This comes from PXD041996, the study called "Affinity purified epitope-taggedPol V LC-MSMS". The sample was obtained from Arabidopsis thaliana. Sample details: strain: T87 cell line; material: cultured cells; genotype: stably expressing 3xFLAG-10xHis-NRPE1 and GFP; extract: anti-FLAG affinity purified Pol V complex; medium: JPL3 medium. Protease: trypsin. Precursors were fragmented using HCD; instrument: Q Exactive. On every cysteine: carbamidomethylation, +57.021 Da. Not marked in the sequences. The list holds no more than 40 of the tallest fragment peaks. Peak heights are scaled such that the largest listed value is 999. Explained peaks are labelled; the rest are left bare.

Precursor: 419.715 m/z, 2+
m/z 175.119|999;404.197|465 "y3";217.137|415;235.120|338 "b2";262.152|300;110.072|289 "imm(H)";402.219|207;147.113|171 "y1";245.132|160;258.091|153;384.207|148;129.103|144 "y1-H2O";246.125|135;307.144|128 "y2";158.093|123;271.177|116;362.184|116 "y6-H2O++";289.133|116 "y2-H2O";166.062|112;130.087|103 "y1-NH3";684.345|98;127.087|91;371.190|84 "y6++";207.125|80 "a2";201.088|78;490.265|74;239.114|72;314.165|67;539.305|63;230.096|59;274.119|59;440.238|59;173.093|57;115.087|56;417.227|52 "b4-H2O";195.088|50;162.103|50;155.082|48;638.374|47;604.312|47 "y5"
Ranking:
* PHTVPCK [high, 90%]
* GPGHIDSR [very low, 10%]
The evidence is split between these peptides.
PTMs: only the fixed ones | Formula: C36H59N11O10S | Matched intensity: 35% | Bonds covered: 5 of 6 | Precursor neutral mass: 837.415 Da